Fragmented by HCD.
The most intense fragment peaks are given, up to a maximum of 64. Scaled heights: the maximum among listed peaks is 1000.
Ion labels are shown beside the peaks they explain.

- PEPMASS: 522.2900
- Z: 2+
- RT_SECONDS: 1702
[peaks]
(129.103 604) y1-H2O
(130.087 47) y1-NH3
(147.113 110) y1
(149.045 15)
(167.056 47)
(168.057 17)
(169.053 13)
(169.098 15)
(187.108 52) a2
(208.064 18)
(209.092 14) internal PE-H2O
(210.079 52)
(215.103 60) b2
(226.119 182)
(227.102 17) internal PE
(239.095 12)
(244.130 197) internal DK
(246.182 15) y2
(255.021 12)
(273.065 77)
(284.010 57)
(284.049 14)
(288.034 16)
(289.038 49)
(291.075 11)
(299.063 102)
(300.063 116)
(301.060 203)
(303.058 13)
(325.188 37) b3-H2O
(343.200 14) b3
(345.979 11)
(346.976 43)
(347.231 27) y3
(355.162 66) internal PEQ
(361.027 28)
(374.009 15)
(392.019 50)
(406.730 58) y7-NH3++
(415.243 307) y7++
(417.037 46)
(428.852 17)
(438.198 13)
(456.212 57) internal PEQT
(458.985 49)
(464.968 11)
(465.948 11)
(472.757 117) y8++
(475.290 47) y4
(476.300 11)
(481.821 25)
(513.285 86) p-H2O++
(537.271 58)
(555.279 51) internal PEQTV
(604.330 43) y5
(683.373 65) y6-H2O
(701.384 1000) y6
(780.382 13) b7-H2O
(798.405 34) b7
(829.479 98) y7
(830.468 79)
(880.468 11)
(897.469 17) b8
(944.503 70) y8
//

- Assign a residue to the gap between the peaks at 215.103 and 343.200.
  The two peaks differ by 128.097; this matches lysine (K), residue mass 128.095.

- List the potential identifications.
  VDKPEQTVK (confidence 99%)

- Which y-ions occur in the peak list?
  y1, y2, y3, y4, y5, y6, y7 and y8.

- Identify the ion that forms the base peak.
  The signal at m/z 701.384 is annotated y6: the last 6 residues (PEQTVK), charge 1+.